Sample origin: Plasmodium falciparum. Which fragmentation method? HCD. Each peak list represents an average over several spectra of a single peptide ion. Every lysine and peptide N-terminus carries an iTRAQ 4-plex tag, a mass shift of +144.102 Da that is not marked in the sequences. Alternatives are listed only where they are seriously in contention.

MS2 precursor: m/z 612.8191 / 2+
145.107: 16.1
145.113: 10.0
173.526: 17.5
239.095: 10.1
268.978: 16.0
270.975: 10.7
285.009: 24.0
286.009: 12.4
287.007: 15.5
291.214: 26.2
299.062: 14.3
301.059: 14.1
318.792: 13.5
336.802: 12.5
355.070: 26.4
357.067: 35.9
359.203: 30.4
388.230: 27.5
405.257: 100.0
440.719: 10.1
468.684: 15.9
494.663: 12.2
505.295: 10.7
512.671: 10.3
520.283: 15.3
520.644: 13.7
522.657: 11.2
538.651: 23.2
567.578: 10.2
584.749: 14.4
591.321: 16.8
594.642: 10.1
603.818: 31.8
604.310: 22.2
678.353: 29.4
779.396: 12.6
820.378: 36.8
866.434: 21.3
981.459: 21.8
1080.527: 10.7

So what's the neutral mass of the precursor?
By the relation M = (m/z − 1.00728) × 2, M is 1223.624 Da.

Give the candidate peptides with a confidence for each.
VDSTSADNK
ID confidence: very strong
Could also be: none found

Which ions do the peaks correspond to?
[(405.26, "y2+"), (820.38, "b7+"), (603.82, "precursor-H2O++"), (359.20, "b2+"), (678.35, "y5+"), (388.23, "y2-NH3+"), (291.21, "y1+"), (604.31, "precursor-NH3++"), (981.46, "y8+"), (866.43, "y7+"), (591.32, "y4+"), (145.11, "intact tag"), (520.28, "y3+"), (779.40, "y6+")]

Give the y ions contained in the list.
y1, y2, y3, y4, y5, y6, y7 and y8.

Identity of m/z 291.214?
m/z 291.214 is y1+: the last residue (K), charge 1+.